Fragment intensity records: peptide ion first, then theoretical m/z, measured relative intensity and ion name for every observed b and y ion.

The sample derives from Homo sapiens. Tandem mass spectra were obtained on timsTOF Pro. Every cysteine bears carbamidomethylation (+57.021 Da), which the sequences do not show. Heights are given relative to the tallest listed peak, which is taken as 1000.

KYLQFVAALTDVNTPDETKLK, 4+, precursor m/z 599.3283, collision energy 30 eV
340.692 = 625 b5(2+)
388.292 = 425 y3
405.250 = 550 b3
415.735 = 567 y7(2+)
461.263 = 592 b8(2+)
489.340 = 175 y4
523.280 = 825 y9(2+)
533.308 = 225 b4
618.382 = 567 y5
630.328 = 867 y11(2+)
680.377 = 1000 b5
680.851 = 200 y12(2+)
733.409 = 608 y6
779.445 = 900 b6
808.430 = 242 y15(2+)
830.462 = 875 y7
831.448 = 475 b15(2+)
850.482 = 342 b7
921.519 = 292 b8
1034.603 = 508 b9
1045.552 = 333 y9
1144.621 = 642 y10
1250.678 = 475 b11
1259.648 = 467 y11

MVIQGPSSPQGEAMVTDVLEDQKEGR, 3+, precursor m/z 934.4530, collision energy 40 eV
231.116 = 354 b2
344.200 = 1000 b3
431.207 = 723 y7(2+)
489.278 = 461 y4
529.280 = 539 b5
732.363 = 238 y6
1165.550 = 754 y22(2+)
1413.650 = 523 b14

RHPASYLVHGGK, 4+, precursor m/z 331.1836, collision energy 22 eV
249.145 = 500 y5(2+)
294.167 = 726 b2
398.215 = 549 y4
497.283 = 1000 y5
531.286 = 853 b9(2+)
549.289 = 686 b5
610.367 = 794 y6
712.353 = 637 b6
825.437 = 402 b7
860.462 = 500 y8

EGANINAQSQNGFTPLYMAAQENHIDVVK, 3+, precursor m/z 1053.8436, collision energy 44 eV
246.181 = 750 y2
345.250 = 558 y3
372.151 = 375 b4
460.277 = 856 y4
485.235 = 770 b5
599.278 = 577 b6
670.315 = 808 b7
710.420 = 644 y6
798.374 = 616 b8
824.462 = 712 y7
864.443 = 1000 y15(2+)
988.501 = 683 y17(2+)
1017.012 = 904 y18(2+)
1152.601 = 510 y10
1181.578 = 779 y21(2+)
1223.638 = 308 y11
1281.126 = 404 y23(2+)
1338.148 = 750 y24(2+)
1354.678 = 491 y12
1432.645 = 260 b14

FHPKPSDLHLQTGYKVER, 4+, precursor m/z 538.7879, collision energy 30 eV
285.135 = 792 b2
403.230 = 253 y3
405.201 = 428 b7(2+)
490.762 = 565 y8(2+)
531.325 = 396 y4
547.304 = 565 y9(2+)
607.335 = 740 b5
615.833 = 513 y10(2+)
672.375 = 662 y11(2+)
694.388 = 487 y5
751.410 = 416 y6
821.931 = 1000 y14(2+)
852.457 = 468 y7
875.457 = 468 b15(2+)
885.979 = 682 y15(2+)
980.516 = 578 y8
1093.600 = 435 y9

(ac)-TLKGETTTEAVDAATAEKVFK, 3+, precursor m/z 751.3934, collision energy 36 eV
294.181 = 325 y2
393.250 = 215 y3
447.258 = 654 y8(2+)
482.777 = 696 y9(2+)
502.251 = 325 b9(2+)
521.345 = 1000 y4
540.290 = 466 y10(2+)
589.824 = 492 y11(2+)
625.343 = 414 y12(2+)
650.387 = 293 y5
672.356 = 440 b6
721.424 = 147 y6
740.388 = 319 y14(2+)
822.472 = 502 y7
893.509 = 581 y8
934.468 = 278 y18(2+)
964.546 = 492 y9
998.515 = 555 y19(2+)
1053.534 = 372 b20(2+)
1055.057 = 377 y20(2+)
1079.573 = 497 y10
1178.642 = 314 y11
1378.721 = 330 y13

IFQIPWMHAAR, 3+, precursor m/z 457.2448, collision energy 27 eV
317.193 = 844 y3
434.716 = 615 y7(2+)
454.252 = 1000 y4
585.293 = 875 y5
599.355 = 667 b5
771.372 = 417 y6
785.434 = 583 b6
868.425 = 896 y7

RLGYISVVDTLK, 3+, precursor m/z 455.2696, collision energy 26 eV
260.197 = 302 y2
270.192 = 132 b2
327.214 = 166 b3
345.700 = 275 b6(2+)
361.245 = 259 y3
476.271 = 175 y4
490.277 = 1000 b4
575.340 = 277 y5
603.361 = 334 b5
604.350 = 55 y11(2+)
674.408 = 259 y6
690.393 = 227 b6
761.440 = 386 y7
789.462 = 125 b7
1003.557 = 84 b9

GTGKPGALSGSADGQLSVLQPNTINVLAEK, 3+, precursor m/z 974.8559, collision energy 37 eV
276.155 = 378 y2
344.193 = 468 b4
347.193 = 526 y3
460.277 = 415 y4
549.811 = 713 y10(2+)
559.345 = 277 y5
613.841 = 798 y11(2+)
642.813 = 463 b15(2+)
670.383 = 713 y12(2+)
673.388 = 378 y6
682.388 = 447 b8
699.355 = 516 b16(2+)
742.871 = 420 b17(2+)
769.420 = 330 b9
792.405 = 468 b18(2+)
826.442 = 489 b10
848.947 = 984 b19(2+)
912.976 = 436 b20(2+)
913.474 = 1000 b11
1001.563 = 170 y9
1018.524 = 426 b22(2+)
1098.615 = 548 y10
1099.538 = 458 b13
1226.674 = 101 y11

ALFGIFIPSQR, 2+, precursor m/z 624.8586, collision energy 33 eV
303.178 = 469 y2
332.197 = 121 b3
389.218 = 679 b4
390.210 = 258 y3
487.262 = 758 y4
502.302 = 463 b5
600.346 = 758 y5
649.371 = 337 b6
747.415 = 1000 y6
860.499 = 342 y7
917.520 = 600 y8
1064.589 = 574 y9

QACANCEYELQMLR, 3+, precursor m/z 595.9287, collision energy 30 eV
360.134 = 456 b3
395.218 = 342 y6(2+)
419.243 = 332 y3
431.171 = 54 b4
476.750 = 555 y7(2+)
545.214 = 168 b5
547.302 = 564 y4
660.386 = 693 y5
705.244 = 307 b6
789.429 = 1000 y6
834.287 = 153 b7
952.492 = 520 y7
997.350 = 332 b8
1126.393 = 515 b9
1241.565 = 228 y9